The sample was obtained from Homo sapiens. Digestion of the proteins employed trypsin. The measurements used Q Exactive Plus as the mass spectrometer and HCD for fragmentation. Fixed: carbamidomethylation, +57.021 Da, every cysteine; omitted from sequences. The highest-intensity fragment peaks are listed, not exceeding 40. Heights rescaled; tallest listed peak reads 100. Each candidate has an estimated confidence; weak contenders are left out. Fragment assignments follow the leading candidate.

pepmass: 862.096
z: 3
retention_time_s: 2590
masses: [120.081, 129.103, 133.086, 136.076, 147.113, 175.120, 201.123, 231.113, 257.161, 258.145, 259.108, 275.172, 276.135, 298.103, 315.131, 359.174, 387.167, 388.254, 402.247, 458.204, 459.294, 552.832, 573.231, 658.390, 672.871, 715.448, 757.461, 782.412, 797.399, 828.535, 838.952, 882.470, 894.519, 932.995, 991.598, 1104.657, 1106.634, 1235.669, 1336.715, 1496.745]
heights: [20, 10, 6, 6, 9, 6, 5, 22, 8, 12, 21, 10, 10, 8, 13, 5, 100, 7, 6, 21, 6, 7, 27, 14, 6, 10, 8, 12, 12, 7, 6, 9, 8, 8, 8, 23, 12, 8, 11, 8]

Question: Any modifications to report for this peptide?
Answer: Yes, cyclisation to pyroglutamate on the N-terminus.

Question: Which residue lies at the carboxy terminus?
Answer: Lysine, written K.

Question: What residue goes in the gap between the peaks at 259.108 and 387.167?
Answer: With a residue mass of 128.059, glutamine (Q) matches the gap of 128.059.

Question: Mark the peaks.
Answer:
387.167  b3
573.231  b5
1104.657  y10
231.113  a2
259.108  b2
458.204  b4
120.081  imm F
658.390  y6
315.131  internal QAD
782.412  y14++
258.145  y2-NH3
129.103  y1-H2O
275.172  y2
276.135  internal FQ
882.470  y16++
147.113  y1
757.461  y7
932.995  y17++
257.161  y2-H2O
894.519  y8
388.254  y3
552.832  y10++
459.294  y4
672.871  y12-NH3++
838.952  y15++
201.123  internal SL
359.174  a3

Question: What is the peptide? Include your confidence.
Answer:
* (-17.03)-QFQADFTSLSDQEPLHVAQALQK | 99%